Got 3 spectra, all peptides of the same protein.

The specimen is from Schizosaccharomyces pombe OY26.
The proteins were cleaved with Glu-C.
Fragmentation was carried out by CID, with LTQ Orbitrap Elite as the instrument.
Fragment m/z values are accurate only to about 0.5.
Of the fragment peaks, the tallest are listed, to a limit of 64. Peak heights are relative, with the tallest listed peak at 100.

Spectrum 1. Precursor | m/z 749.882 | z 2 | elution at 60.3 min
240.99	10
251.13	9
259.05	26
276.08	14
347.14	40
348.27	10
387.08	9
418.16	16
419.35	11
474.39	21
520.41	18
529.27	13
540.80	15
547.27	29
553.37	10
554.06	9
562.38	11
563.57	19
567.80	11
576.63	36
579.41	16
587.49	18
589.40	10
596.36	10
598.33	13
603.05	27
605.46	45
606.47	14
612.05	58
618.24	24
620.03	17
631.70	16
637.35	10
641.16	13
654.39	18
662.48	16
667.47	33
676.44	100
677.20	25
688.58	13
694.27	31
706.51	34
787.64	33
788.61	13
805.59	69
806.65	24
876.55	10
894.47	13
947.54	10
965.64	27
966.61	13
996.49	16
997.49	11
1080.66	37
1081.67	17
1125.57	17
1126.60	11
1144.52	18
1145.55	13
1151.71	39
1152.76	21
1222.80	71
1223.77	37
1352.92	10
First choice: LLKHLTVC[Carbamidomethyl]DAAEE
ID confidence: confident, 99%
Peak annotations:
- b12^2+, 676.44
- b11, 1222.80
- b7, 805.59
- b11^2+, 612.05
- b5, 605.46
- b10, 1151.71
- b11 isotope, 1223.77
- b9, 1080.66
- b10^2+, 576.63
- b6, 706.51
- b7-H2O, 787.64
- y6, 694.27
- b8, 965.64
- b7 isotope, 806.65
- b4-H2O, 474.39
- b10 isotope, 1152.76
- y10, 1144.52
- b5-H2O, 587.49
- b9 isotope, 1081.67
- b5 isotope, 606.47
- b8 isotope, 966.61
- y8, 894.47
- y10 isotope, 1145.55
- b6-H2O, 688.58
- b8-H2O, 947.54

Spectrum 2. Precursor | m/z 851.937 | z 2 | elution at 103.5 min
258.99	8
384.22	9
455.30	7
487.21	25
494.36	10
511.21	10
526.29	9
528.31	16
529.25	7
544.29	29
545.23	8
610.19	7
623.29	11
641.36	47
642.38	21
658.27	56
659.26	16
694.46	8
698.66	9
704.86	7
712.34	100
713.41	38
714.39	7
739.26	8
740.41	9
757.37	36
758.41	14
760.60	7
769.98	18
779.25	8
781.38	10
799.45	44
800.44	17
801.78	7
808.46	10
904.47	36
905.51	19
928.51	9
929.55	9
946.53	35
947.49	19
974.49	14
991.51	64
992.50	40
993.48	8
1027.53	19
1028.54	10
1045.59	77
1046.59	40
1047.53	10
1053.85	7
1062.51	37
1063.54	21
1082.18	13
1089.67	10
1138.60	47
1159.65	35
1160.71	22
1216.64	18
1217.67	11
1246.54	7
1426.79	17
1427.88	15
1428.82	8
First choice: ADAAKALASFVNGPIEE
ID confidence: confident, 99%
Peak annotations:
- b8, 712.34
- b11, 1045.59
- y9, 991.51
- y6, 658.27
- b7, 641.36
- b9, 799.45
- y9 isotope, 992.50
- b11 isotope, 1046.59
- b8 isotope, 713.41
- y10, 1062.51
- y8, 904.47
- y7, 757.37
- b10, 946.53
- b12, 1159.65
- y5, 544.29
- y4, 487.21
- b12 isotope, 1160.71
- y10 isotope, 1063.54
- b7 isotope, 642.38
- b11-H2O, 1027.53
- b10 isotope, 947.49
- y8 isotope, 905.51
- b13, 1216.64
- b9 isotope, 800.44
- b15, 1426.79
- b6, 528.31
- y6 isotope, 659.26
- b15 isotope, 1427.88
- y7 isotope, 758.41
- y9-NH3, 974.49
- b7-H2O, 623.29
- b13 isotope, 1217.67
- b6-NH3, 511.21
- b9-H2O, 781.38
- y7-NH3, 740.41
- b10-H2O, 928.51
- y5-H2O, 526.29
- y5 isotope, 545.23
- b8-H2O, 694.46
- y2-H2O, 258.99
- y7-H2O, 739.26
- y12, 1246.54
- b6 isotope, 529.25
- b15-H2O^2+, 704.86

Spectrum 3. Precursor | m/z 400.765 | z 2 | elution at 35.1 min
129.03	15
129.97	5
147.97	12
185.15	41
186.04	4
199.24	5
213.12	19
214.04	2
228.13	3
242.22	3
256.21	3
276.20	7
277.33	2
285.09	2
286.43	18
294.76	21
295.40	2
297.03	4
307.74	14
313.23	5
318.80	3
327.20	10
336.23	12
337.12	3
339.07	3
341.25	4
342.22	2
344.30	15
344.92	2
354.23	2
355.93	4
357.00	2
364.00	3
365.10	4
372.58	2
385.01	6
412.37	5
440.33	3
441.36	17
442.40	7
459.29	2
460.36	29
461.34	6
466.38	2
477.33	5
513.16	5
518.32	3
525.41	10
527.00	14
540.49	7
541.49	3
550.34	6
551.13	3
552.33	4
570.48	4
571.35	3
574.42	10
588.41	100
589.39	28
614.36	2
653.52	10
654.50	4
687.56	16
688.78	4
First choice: IVKALKE
ID confidence: fairly confident, 95%
Peak annotations:
- y5, 588.41
- a2, 185.15
- y4, 460.36
- y5 isotope, 589.39
- y5^2+, 294.76
- b2, 213.12
- y6, 687.56
- y6^2+, 344.30
- y1, 147.97
- b5, 525.41
- b6, 653.52
- y2, 276.20
- y4 isotope, 461.34
- a3, 313.23
- b4, 412.37
- b6 isotope, 654.50
- b3, 341.25
- y5-H2O, 570.48

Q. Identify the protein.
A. Elongation factor 3 (tef3, O94489).

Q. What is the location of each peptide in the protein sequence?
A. LLKHLTVCDAAEE (17-29), ADAAKALASFVNGPIEE (30-46), IVKALKE (528-534).

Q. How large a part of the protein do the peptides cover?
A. The protein has 1047 residues and they cover 37 of them (4%).